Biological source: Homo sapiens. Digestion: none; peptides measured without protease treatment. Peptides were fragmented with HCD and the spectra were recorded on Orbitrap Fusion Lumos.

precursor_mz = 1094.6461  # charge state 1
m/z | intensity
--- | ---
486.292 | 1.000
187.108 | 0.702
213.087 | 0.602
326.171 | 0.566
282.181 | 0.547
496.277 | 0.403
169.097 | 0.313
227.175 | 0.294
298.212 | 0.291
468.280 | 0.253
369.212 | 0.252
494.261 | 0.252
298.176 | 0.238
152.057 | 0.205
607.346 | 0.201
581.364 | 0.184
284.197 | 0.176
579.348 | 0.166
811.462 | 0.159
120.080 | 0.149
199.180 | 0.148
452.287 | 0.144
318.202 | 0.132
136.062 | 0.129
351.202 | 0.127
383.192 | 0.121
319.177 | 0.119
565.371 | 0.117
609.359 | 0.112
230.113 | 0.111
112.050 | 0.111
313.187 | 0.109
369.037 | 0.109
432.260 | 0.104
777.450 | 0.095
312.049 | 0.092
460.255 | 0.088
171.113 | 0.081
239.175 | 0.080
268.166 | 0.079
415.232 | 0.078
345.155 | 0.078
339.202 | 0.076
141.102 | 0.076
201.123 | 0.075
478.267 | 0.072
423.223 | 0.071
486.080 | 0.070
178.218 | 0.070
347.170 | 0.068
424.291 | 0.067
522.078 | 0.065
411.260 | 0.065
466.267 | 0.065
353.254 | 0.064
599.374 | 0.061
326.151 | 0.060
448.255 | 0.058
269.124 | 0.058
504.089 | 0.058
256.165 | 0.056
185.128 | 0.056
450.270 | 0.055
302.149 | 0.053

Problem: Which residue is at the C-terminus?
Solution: Valine, written V.

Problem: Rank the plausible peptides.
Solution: GLIPDIPALSV (very strong, 99%)

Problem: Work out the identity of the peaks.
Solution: 318.202 -> y3, 486.292 -> y5, 599.374 -> y6, 811.462 -> y8, 171.113 -> b2, 284.197 -> b3, 496.277 -> b5, 609.359 -> b6, 777.450 -> b8, 187.108 -> y2-H2O, 468.280 -> y5-H2O, 581.364 -> y6-H2O, 478.267 -> b5-H2O, 282.181 -> IPA internal, 326.171 -> IPD internal, 369.212 -> PALS internal, 423.223 -> PDIP internal, 494.261 -> PDIPA internal, 607.346 -> PDIPAL internal

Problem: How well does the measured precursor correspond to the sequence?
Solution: Theoretical m/z 1094.6456; mass error +0.5 ppm.